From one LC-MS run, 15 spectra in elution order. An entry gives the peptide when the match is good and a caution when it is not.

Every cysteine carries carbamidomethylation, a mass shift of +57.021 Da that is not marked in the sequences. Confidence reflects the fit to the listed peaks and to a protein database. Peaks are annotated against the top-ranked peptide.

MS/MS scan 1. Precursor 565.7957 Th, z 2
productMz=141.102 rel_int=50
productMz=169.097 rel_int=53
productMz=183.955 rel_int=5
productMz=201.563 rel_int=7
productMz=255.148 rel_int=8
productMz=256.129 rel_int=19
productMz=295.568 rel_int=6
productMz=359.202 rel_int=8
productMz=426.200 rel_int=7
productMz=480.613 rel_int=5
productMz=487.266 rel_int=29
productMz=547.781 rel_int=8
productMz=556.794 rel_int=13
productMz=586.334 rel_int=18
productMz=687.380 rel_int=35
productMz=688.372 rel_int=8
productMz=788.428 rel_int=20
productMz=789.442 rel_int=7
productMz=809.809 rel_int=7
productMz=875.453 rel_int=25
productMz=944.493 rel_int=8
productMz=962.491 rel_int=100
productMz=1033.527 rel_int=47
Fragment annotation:
962.491 y10
169.097 b2
141.102 a2
1033.527 y11
687.380 y7
487.266 y5
875.453 y9
788.428 y8
256.129 b3
586.334 y6
556.794 parent-H2O²⁺
255.148 y2-NH3
359.202 y3
426.200 b5-H2O
What it could be:
1) PASSTTVGASPR: 99%
Error: +3.6 ppm; Observed mass: 1129.577 Da

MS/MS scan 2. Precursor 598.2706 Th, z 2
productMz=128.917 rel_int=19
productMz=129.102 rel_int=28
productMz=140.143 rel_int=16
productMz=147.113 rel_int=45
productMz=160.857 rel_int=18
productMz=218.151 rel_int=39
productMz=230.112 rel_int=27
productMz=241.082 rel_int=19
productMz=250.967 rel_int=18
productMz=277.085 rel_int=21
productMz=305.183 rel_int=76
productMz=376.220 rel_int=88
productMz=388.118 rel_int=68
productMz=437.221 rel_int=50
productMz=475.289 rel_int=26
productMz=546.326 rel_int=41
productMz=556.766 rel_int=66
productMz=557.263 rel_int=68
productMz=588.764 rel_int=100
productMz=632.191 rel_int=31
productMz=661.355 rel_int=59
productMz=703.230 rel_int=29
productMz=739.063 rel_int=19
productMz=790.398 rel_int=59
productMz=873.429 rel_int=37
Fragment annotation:
588.764 parent-H2O²⁺
376.220 y4
305.183 y3
388.118 b3-NH3
790.398 y8
661.355 y7
147.113 y1
546.326 y6
218.151 y2
873.429 y9-CH4SO
632.191 b5-NH3
703.230 b6-NH3
129.102 y1-H2O
230.112 a2
475.289 y5
277.085 int(EM(ox))
241.082 b2-NH3
What it could be:
1) QEM(ox)EDAVASAK as its M+1 isotope: 99%
Observed mass: 1194.527 Da (M+1 peak)

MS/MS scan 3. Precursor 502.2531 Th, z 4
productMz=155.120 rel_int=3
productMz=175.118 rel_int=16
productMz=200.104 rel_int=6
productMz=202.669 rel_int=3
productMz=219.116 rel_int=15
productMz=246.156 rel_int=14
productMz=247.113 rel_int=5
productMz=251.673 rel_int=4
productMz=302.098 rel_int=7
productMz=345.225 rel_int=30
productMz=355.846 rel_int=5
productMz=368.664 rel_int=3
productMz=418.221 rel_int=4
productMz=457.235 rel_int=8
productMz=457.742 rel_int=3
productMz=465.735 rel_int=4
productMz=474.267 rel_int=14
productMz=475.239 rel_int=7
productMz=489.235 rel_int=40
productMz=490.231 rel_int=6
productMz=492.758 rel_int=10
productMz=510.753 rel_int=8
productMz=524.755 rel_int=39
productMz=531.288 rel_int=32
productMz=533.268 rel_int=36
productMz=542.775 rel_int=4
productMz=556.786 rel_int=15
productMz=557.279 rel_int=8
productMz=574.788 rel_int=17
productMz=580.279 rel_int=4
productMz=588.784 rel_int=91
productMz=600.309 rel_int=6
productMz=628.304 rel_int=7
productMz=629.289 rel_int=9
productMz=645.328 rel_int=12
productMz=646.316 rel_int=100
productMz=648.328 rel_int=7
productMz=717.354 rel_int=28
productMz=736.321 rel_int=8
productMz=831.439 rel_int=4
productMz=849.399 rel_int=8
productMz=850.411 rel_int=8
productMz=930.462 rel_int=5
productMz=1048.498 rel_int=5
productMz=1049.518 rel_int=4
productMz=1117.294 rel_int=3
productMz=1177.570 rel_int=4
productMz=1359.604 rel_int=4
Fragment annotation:
646.316 y6
588.784 b10²⁺
489.235 b8²⁺
524.755 b9²⁺
531.288 y5
345.225 y3
717.354 y7
175.118 y1
219.116 a2
246.156 y2
474.267 y4
645.328 b11²⁺
629.289 y6-NH3
736.321 b6
849.399 b7
628.304 y6-H2O
302.098 int(N(deam)GE)
200.104 int(QA)
247.113 b2
1048.498 b9
368.664 b6²⁺
What it could be:
1) M(ox)VSQHHIQAQIAN(deam)GEVAR: 90%
Error: +1.7 ppm; Source protein: Apolipoprotein B-100 (BV898_00099, A0A1W0XEP6); Location: 158-175; Species: Hypsibius exemplaris; Observed mass: 2004.983 Da

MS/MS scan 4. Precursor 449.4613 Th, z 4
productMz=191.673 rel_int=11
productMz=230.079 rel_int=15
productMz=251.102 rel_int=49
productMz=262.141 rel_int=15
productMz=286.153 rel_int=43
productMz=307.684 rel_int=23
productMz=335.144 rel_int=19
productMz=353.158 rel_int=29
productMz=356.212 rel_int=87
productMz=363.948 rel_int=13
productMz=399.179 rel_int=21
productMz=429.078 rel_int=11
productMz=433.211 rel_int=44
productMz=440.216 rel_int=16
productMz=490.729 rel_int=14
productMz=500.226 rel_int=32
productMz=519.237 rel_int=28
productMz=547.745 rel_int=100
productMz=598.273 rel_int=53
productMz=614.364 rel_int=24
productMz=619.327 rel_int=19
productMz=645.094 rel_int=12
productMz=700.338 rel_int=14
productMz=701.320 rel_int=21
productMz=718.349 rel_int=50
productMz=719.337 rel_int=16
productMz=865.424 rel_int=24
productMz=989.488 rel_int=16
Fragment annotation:
547.745 y10²⁺
598.273 y11²⁺
718.349 y6
433.211 y7²⁺
286.153 int(RE)
500.226 b4
353.158 b3
519.237 y9²⁺
865.424 y7
399.179 y11³⁺
701.320 y6-NH3
335.144 b3-H2O
262.141 y2
230.079 int(GGD)
700.338 b6
490.729 y8²⁺
What it could be:
1) TNHFVTGGDFGNREDK as its M+1 isotope: 99%
Source protein: Large ribosomal subunit protein uL30 (BV898_15249, A0A9X6NCM4); Location: 238-253; Species: Hypsibius exemplaris; Observed mass: 1793.816 Da (M+1 peak)

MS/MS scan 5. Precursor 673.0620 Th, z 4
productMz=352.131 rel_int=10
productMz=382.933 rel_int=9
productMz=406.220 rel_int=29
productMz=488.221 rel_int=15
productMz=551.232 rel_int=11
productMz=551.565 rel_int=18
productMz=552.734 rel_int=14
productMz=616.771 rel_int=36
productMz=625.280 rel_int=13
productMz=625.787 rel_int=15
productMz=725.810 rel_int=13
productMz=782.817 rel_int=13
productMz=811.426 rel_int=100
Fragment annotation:
811.426 y7
616.771 b11²⁺
406.220 y7²⁺
551.565 b14³⁺+i
488.221 b9²⁺
552.734 b10²⁺
725.810 b12²⁺
782.817 b13²⁺
551.232 b14³⁺
What it could be:
1) HATPHSQTDEQW(diox)NSQVPEINNPK: 40%
Observed mass: 2688.219 Da

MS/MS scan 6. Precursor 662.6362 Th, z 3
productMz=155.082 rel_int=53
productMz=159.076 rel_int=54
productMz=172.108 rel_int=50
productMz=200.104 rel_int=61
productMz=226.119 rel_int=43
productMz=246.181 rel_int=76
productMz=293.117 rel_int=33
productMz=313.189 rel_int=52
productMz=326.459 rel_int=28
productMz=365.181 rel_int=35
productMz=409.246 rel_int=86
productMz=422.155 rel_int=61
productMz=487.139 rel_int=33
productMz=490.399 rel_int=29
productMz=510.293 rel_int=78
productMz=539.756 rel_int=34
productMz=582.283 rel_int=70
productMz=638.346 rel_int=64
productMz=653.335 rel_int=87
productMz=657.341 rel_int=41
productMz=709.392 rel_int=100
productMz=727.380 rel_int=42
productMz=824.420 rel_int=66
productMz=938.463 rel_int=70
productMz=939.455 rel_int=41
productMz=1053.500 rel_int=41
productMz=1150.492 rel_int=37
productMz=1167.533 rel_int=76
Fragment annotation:
709.392 y6
409.246 y3
510.293 y4
1167.533 y10
246.181 y2
938.463 y8
824.420 y7
200.104 b2
159.076 int(SA)
313.189 b3
172.108 a2
1053.500 y9
What it could be:
1) QAISAEAM(ox)NDNDAQTYVK as its M+1 isotope: 99%
Source protein: cAMP-dependent protein kinase regulatory subunit (BV898_05884, A0A1W0WY07); Location: 91-108; Species: Hypsibius exemplaris; Observed mass: 1984.887 Da (M+1 peak)

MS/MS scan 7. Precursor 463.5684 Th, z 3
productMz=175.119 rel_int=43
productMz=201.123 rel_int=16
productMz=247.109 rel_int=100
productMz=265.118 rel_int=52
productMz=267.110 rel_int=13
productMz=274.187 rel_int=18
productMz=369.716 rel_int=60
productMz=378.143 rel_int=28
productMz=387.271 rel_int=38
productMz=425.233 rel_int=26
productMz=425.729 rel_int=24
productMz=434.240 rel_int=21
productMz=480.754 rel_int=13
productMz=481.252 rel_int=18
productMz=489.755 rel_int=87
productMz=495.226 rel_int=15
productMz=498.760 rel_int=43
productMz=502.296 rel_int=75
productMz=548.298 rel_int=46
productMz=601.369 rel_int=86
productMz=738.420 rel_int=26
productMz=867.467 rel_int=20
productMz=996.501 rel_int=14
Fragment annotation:
489.755 y8-H2O²⁺
601.369 y5
502.296 y4
369.716 y6²⁺
265.118 a2
548.298 y9²⁺
498.760 y8²⁺
175.119 y1
387.271 y3
738.420 y6
425.233 y7-H2O²⁺
425.729 y7-NH3²⁺
434.240 y7²⁺
867.467 y7
274.187 y2
996.501 y8
267.110 int(EH)
What it could be:
1) EYVEEHVDLVR as its M+1 isotope: 99%
Source protein: C-1-tetrahydrofolate synthase, cytoplasmic (BV898_13040, A0A1W0WC16); Location: 734-744; Species: Hypsibius exemplaris; Observed mass: 1387.683 Da (M+1 peak)

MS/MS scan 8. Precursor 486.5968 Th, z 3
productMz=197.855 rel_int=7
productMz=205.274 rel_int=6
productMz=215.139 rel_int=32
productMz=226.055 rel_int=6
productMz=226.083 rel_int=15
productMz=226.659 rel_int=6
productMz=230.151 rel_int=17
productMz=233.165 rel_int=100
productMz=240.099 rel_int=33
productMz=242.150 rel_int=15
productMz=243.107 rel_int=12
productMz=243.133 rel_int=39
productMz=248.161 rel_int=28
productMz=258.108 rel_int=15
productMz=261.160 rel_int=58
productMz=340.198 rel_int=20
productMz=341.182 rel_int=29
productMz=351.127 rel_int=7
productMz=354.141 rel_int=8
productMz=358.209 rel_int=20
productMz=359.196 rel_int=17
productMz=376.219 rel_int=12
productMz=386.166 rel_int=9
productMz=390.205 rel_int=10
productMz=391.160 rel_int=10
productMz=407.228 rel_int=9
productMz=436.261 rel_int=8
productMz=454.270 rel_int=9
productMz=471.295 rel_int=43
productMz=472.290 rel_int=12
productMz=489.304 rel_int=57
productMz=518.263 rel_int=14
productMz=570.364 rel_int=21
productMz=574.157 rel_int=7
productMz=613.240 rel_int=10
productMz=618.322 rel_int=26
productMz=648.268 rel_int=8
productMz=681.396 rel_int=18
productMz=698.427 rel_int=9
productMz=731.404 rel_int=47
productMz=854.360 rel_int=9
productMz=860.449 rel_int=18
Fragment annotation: none made
What it could be: none found
Observed mass: 1456.769 Da

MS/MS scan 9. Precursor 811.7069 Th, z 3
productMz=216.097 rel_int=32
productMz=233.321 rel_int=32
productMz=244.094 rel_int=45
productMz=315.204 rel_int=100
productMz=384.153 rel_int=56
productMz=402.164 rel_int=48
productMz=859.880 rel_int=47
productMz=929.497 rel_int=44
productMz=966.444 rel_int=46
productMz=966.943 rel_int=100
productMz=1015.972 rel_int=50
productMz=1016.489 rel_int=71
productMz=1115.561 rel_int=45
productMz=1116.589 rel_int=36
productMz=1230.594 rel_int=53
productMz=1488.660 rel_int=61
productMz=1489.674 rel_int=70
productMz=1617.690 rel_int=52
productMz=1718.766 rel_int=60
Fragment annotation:
315.204 y3
966.943 y18²⁺+i
1489.674 y13+i
1488.660 y13
1718.766 y15
384.153 b5-H2O
1230.594 y11
1617.690 y14
1015.972 y19²⁺
402.164 b5
859.880 y15²⁺
966.444 y18²⁺
244.094 int(AGN(deam))
1115.561 y10
929.497 y8
216.097 b3
What it could be:
1) SAGN(deam)AVAAATEEEDGEVEEEKPAK as its M+1 isotope: 90%
Source protein: Uncharacterized protein (BV898_06842, A0A1W0WVI5); Location: 489-512; Species: Hypsibius exemplaris; Observed mass: 2432.099 Da (M+1 peak)

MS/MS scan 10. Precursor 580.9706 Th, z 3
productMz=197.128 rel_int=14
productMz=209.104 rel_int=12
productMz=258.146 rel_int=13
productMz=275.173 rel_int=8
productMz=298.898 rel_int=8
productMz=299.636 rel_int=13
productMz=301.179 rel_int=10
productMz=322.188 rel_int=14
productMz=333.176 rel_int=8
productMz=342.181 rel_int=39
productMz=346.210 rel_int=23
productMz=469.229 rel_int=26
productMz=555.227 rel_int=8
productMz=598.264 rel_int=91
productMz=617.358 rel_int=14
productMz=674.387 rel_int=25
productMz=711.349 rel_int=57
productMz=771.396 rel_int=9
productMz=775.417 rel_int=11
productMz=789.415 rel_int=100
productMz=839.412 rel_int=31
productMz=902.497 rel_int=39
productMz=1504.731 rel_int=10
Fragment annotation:
789.415 y8
598.264 b5
711.349 b6
902.497 y9
839.412 b7
469.229 b4
674.387 y7
346.210 y3
322.188 b3
617.358 y6
299.636 b5²⁺
258.146 y2-NH3
209.104 b2
775.417 b7-CH4SO
771.396 y8-H2O
275.173 y2
What it could be:
1) AHIM(ox)EIQLN(deam)GGTIAQK: 90%
Error: +1.3 ppm; Source protein: 60S ribosomal protein L3 (BV898_02624, A0A1W0X7K2); Location: 178-193; Species: Hypsibius exemplaris; Observed mass: 1739.890 Da

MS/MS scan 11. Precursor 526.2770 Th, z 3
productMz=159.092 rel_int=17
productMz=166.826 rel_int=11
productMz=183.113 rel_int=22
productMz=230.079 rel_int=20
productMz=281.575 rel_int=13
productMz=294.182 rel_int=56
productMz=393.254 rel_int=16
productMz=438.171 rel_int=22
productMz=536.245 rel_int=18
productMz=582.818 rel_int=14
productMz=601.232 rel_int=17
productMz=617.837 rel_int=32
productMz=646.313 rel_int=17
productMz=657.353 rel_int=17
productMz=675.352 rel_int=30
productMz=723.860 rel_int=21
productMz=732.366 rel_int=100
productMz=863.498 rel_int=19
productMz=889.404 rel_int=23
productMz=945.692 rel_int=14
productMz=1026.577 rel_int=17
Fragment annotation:
732.366 y12²⁺
294.182 y2
617.837 y10²⁺
675.352 y11²⁺
723.860 y12-NH3²⁺
230.079 int(ND)
863.498 y7
536.245 b9²⁺
1026.577 y8
393.254 y3
What it could be:
1) INDAHYKNDIVFK: 99%
Error: +2.9 ppm; Source protein: Secretory-abundant heat soluble protein 2 (SAHS2, J7MAN2); Location: 89-101; Species: Ramazzottius varieornatus; Observed mass: 1575.809 Da; Cleavage: one end was not made by the enzyme

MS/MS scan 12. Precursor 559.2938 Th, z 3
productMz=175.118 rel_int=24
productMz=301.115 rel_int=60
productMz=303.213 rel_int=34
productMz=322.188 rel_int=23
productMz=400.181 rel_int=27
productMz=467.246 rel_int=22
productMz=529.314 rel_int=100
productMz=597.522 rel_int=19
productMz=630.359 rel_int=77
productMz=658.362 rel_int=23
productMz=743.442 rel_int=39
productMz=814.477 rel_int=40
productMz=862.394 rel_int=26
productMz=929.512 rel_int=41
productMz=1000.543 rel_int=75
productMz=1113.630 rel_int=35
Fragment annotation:
529.314 y4
630.359 y5
1000.543 y9
301.115 int(N(deam)GQ)
929.512 y8
814.477 y7
743.442 y6
1113.630 y10
303.213 y2
400.181 int(N(deam)GQV)
862.394 b8
175.118 y1
What it could be:
1) YN(deam)GQVLADALTPEKR: 90%
Error: +1.1 ppm; Source protein: Vitellogenin-6 (BV898_04117, A0A1W0X3L9); Location: 1688-1702; Species: Hypsibius exemplaris; Observed mass: 1674.860 Da

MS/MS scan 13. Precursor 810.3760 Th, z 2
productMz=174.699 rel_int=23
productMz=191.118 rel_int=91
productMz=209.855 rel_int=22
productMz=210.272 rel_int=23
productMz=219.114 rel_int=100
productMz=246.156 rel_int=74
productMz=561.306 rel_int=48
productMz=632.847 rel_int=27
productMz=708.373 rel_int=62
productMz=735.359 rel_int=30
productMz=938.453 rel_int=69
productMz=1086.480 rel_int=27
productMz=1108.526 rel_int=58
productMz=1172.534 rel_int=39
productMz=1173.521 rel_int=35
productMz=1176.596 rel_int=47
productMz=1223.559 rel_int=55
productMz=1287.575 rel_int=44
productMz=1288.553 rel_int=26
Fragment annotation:
219.114 b2
191.118 a2
246.156 y2
938.453 y8
708.373 y6
1223.559 y11-CH4SO
561.306 y5
1287.575 y11
1172.534 y10
What it could be:
1) AFLDSM(ox)TEFTVDAR as its M+1 isotope: 99%
Observed mass: 1618.737 Da (M+1 peak)

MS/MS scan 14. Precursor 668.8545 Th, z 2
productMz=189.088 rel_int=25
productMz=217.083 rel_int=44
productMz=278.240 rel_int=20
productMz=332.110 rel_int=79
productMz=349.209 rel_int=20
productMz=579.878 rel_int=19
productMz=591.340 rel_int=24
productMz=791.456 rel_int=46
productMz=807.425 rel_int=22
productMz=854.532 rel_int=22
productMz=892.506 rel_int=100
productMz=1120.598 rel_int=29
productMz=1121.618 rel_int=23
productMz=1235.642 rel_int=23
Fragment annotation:
892.506 y8
332.110 b3
791.456 y7
217.083 b2
189.088 a2
591.340 y5
1235.642 y11
349.209 y3
What it could be:
1) TDDLTSLLETTK: 90%
Error: +13.1 ppm; Source protein: Mevalonate kinase (BV898_03982, A0A1W0X3S1); Location: 128-139; Species: Hypsibius exemplaris; Observed mass: 1335.694 Da

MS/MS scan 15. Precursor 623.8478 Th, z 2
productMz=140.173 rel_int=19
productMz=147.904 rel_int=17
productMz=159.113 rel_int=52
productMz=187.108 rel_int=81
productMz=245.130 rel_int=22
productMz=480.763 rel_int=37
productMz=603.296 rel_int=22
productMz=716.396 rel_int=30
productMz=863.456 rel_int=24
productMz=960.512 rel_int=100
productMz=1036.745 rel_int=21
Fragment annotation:
960.512 y8
187.108 b2
159.113 a2
480.763 y8²⁺
716.396 y6
863.456 y7
245.130 int(PF)
What it could be:
1) SVVPFLEGLER as its M+1 isotope: 90%
Source protein: glutathione transferase (BV898_12584, A0A1W0WDE4); Location: 128-138; Species: Hypsibius exemplaris; Observed mass: 1245.681 Da (M+1 peak)

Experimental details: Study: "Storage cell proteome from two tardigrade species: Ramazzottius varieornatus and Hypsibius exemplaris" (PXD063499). Species in the dataset: Ramazzottius varieornatus and Hypsibius exemplaris. Two tardigrade species with different desiccation tolerance were compared by proteomics of their isolated storage cells, aiming to identify protein differences that could explain the tolerance disparity. Storage cells were isolated from starved adult animals of each species. Conditions of this sample: material: storage cells; treatment: starved 48 h. Enzymatic digestion was performed using trypsin. Note that the data were acquired on Orbitrap Exploris 480 with HCD fragmentation.